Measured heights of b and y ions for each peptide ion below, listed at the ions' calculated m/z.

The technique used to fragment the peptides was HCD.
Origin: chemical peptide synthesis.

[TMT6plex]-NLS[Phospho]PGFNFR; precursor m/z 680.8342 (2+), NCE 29
175.119	19	y1
322.187	6	y2
344.213	15	b1
436.230	7	y3
457.297	9	b2
583.299	4	y4
624.296	4	b3
721.348	1	b4
737.373	100	y6
778.370	2	b5
925.438	2	b6
1039.481	2	b7

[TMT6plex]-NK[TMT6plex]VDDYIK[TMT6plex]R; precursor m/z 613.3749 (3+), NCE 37
175.119	84	y1
344.213	8	b1
351.239	8	b2²⁺
404.766	100	y4²⁺
458.287	24	b4²⁺
462.279	72	y5²⁺
515.800	32	b5²⁺
597.332	4	b6²⁺
701.471	4	b2
808.524	20	y4
915.566	36	b4
923.551	16	y5
1030.593	40	b5

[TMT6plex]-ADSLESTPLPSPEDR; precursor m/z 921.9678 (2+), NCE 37
175.119	98	y1
290.146	39	y2
301.207	30	b1
416.234	100	b2
419.188	2	y3
503.266	45	b3
516.241	26	y4
603.273	6	y5
616.350	35	b4
700.326	47	y6
745.393	61	b5
813.410	5	y7
832.425	38	b6
910.463	51	y8
933.473	44	b7
1011.511	12	y9
1030.525	5	b8
1098.543	30	y10
1143.609	27	b9
1227.585	13	y11
1327.694	3	b11
1340.669	7	y12
1427.701	31	y13
1542.728	9	y14
1668.817	8	b14

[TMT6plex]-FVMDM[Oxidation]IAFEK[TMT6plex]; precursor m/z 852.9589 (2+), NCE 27
376.276	63	y1
377.239	64	b1
476.307	56	b2
505.318	28	y2
607.348	26	b3
652.387	35	y3
722.374	100	b4
723.424	50	y4
836.508	17	y5
869.410	14	b5
982.494	12	b6
983.543	31	y6
1053.531	9	b7
1098.570	9	y7
1200.599	4	b8
1229.611	11	y8
1328.679	8	y9
1329.642	12	b9

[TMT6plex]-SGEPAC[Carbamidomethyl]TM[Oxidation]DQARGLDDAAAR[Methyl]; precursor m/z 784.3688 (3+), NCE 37
189.135	59	y1
260.172	3	y2
317.202	16	b1
331.209	3	y3
374.224	11	b2
402.246	88	y4
479.757	3	y9²⁺
503.266	79	b3
515.275	5	y10²⁺
517.273	47	y5
579.305	100	y11²⁺
600.319	6	b4
632.300	9	y6
636.818	10	y12²⁺
671.356	35	b5
745.384	4	y7
802.405	28	y8
831.387	13	b6
917.917	6	b15²⁺
924.920	7	y17²⁺
932.435	9	b7
975.430	17	b16²⁺
1017.952	4	y19²⁺
1046.467	6	b18²⁺
1081.986	4	b19²⁺
1194.497	4	b9

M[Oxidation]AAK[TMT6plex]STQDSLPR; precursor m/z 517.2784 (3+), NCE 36
175.119	38	y1
219.080	55	b2
272.172	37	y2
290.117	16	b3
324.191	16	b4²⁺
367.707	3	b5²⁺
385.256	8	y3
472.288	100	y4
587.315	73	y5
630.859	72	y9²⁺
647.375	4	b4
666.378	82	y10²⁺
701.896	31	y11²⁺
715.373	78	y6
816.421	41	y7
903.453	55	y8

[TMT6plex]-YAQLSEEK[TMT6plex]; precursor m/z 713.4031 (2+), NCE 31
376.276	58	y1
393.234	93	b1
464.271	65	b2
505.318	48	y2
592.329	73	b3
634.361	15	y3
705.413	72	b4
721.393	79	y4
792.445	15	b5
834.477	79	y5
921.488	44	b6
962.536	46	y6
1033.573	100	y7
1050.531	42	b7

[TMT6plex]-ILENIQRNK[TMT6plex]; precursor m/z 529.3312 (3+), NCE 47
323.714	4	y3²⁺
343.254	100	b1
376.276	43	y1
387.743	3	y4²⁺
444.285	4	y5²⁺
456.338	72	b2
490.319	54	y2
501.306	15	y6²⁺
548.837	3	b7²⁺
565.828	4	y7²⁺
585.381	91	b3
605.859	2	b8²⁺
622.370	12	y8²⁺
646.420	3	y3
699.424	83	b4
774.478	2	y4
812.508	10	b5
940.567	4	b6
1001.605	4	y6
1130.648	4	y7
1243.732	4	y8

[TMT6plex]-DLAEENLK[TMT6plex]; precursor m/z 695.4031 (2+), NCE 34
345.197	100	b1
376.276	70	y1
458.281	52	b2
489.360	30	y2
529.318	59	b3
603.403	42	y3
658.361	53	b4
732.445	49	y4
787.404	53	b5
861.488	49	y5
901.446	54	b6
932.525	58	y6
1014.531	34	b7
1045.609	51	y7

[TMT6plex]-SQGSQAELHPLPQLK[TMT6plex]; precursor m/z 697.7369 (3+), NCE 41
317.202	7	b1
357.739	14	y4²⁺
376.276	40	y1
445.261	10	b2
489.360	36	y2
502.282	11	b3
584.301	5	b9²⁺
589.314	14	b4
617.418	14	y3
632.828	3	b10²⁺
689.370	9	b11²⁺
714.471	92	y4
717.373	34	b5
788.410	35	b6
827.555	10	y5
917.453	100	b7
924.608	17	y6
1030.537	39	b8
1167.596	3	b9

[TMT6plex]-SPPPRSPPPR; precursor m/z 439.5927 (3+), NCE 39
175.119	100	y1
233.642	15	y4²⁺
272.172	17	y2
317.202	81	b1
369.224	31	y3
382.734	50	b5²⁺
403.735	10	y7²⁺
414.255	21	b2
426.250	57	b6²⁺
452.262	16	y8²⁺
466.277	66	y4
474.777	15	b7²⁺
500.788	67	y9²⁺
523.303	26	b8²⁺
553.309	52	y5
571.830	17	b9²⁺